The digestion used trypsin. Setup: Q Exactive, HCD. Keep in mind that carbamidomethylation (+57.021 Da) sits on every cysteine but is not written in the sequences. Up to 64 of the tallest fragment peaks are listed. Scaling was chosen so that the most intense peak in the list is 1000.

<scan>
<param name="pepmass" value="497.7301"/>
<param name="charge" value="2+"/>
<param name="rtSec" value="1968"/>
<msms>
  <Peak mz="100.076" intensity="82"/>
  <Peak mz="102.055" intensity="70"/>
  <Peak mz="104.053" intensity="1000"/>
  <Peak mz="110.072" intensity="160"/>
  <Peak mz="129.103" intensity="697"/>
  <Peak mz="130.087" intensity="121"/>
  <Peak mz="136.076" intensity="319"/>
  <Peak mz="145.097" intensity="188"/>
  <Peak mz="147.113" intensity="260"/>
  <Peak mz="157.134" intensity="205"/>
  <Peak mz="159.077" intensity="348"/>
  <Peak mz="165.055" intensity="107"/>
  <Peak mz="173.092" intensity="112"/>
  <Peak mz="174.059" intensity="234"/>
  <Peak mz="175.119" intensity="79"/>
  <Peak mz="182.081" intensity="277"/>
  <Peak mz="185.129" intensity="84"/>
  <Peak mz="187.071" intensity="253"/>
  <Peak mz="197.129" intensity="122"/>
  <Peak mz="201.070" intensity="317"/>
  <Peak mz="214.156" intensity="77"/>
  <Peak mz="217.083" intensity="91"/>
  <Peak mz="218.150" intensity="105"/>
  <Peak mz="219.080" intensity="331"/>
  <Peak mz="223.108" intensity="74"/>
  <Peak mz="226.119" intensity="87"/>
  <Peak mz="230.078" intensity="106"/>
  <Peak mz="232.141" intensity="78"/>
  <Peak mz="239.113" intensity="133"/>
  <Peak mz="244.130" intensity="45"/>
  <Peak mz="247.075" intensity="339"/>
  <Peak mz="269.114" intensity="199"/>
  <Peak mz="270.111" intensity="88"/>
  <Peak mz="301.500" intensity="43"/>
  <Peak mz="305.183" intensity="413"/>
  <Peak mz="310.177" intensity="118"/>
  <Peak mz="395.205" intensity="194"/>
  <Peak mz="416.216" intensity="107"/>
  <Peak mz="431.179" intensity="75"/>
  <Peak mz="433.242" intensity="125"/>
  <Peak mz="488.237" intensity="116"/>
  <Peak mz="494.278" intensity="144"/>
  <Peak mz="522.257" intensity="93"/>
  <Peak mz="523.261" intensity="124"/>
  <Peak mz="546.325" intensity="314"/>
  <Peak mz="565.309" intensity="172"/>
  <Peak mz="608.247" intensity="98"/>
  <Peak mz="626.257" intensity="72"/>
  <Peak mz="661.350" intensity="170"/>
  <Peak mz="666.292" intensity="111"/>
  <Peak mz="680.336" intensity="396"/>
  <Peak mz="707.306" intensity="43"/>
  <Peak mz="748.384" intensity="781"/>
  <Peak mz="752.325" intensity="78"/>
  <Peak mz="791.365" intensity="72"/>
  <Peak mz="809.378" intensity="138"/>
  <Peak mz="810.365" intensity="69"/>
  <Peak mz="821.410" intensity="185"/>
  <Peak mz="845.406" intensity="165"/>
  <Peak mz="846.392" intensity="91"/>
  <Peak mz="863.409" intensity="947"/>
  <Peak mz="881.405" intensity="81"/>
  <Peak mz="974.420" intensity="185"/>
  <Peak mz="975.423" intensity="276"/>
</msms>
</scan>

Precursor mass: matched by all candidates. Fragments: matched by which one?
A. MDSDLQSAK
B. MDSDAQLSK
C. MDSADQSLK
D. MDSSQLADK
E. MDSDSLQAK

MDSDLQSAK, labeled A. How many b and y ions match? 9 for A, 6 for B, 5 for C, 5 for D and 7 for E.

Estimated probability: 99%
Marked peaks: {"147.11": "y1", "218.15": "y2", "305.18": "y3", "433.24": "y4", "546.33": "y5", "661.35": "y6", "748.38": "y7", "863.41": "y8", "247.08": "b2", "129.10": "y1-H2O", "130.09": "y1-NH3", "416.22": "y4-NH3", "845.41": "y8-H2O", "846.39": "y8-NH3", "219.08": "a2", "159.08": "internal SA", "431.18": "internal DSDL", "104.05": "immonium M"}